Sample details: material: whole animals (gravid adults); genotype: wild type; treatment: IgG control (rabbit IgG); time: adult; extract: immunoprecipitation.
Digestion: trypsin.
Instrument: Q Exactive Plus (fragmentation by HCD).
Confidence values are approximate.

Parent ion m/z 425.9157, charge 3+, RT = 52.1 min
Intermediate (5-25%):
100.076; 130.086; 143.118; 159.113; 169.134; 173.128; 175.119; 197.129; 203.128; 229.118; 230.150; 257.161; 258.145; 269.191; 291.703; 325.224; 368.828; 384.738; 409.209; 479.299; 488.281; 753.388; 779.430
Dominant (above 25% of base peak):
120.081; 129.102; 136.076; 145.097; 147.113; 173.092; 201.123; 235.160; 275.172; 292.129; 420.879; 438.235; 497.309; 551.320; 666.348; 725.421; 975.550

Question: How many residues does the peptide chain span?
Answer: It contains 11 residues.

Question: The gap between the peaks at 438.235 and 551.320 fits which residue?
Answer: Gap: 113.085 | Match: leucine or isoleucine (L/I) | Residue mass: 113.084

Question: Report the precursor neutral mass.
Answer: The m/z less the proton mass (1.00728), all multiplied by 3, is 1274.725 Da.

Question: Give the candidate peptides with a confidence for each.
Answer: ATKPVLDIYQK
Confidence: 99%
Could also be: none in contention

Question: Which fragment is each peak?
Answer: 129.102 = y1-H2O | 130.086 = y1-NH3 | 136.076 = imm. Y | 145.097 = a2 | 147.113 = y1 | 169.134 = internal-PV-CO | 173.092 = b2 | 197.129 = internal-PV | 201.123 = internal-LD-CO | 229.118 = internal-LD | 230.150 = internal-TK | 257.161 = y2-H2O | 258.145 = y2-NH3 | 275.172 = y2 | 292.129 = internal-YQ | 325.224 = internal-KPV | 438.235 = y3 | 479.299 = b5-H2O | 488.281 = y8++ | 497.309 = b5 | 551.320 = y4 | 666.348 = y5 | 725.421 = b7 | 779.430 = y6 | 975.550 = y8

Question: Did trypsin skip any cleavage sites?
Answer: No.

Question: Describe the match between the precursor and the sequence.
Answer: The expected m/z is 425.9151, making the error +1.4 ppm.

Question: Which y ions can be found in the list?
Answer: y1, y2, y3, y4, y5, y6 and y8.